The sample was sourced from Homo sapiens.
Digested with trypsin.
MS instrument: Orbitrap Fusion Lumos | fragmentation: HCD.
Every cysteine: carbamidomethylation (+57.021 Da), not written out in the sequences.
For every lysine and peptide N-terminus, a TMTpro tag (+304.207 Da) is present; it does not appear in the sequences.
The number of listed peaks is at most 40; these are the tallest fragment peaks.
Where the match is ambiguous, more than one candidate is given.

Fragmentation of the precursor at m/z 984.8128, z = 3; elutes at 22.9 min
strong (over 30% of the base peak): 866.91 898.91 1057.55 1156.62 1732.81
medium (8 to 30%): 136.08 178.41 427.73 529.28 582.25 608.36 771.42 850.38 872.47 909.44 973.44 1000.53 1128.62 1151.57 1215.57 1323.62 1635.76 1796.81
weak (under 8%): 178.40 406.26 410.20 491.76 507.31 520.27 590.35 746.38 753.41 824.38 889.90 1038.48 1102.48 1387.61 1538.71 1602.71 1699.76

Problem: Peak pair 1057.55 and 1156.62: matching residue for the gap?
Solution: The match is valine (V): gap 99.07, residue mass 99.07.

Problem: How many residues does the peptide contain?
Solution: The peptide has 24 residues.

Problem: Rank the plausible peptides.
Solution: {"TTTYTQGVPPSQGDLEYQM[Oxidation]STTAR": "99%"}

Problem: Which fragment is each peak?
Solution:
136.08 immonium Y
406.26 b1
410.20 internal PPSQ
507.31 b2
582.25 internal PPSQGD
590.35 b3-H2O
608.36 b3
746.38 y7-CH4SO
753.41 b4-H2O
771.42 b4
850.38 y15²⁺
866.91 y16-CH4SO²⁺
872.47 b5
889.90 y16-H2O²⁺
898.91 y16²⁺
909.44 y8-CH4SO
973.44 y8
1000.53 b6
1038.48 y9-CH4SO
1057.55 b7
1102.48 y9
1128.62 a8
1151.57 y10-CH4SO
1156.62 b8
1215.57 y10
1323.62 y12-CH4SO
1387.61 y12
1538.71 y14-CH4SO
1602.71 y14
1635.76 y15-CH4SO
1699.76 y15
1732.81 y16-CH4SO
1796.81 y16

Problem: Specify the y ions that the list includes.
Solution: y8, y9, y10, y12, y14, y15 and y16.

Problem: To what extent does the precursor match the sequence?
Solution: The mass error is +0.8 ppm, as the calculated m/z is 984.8121.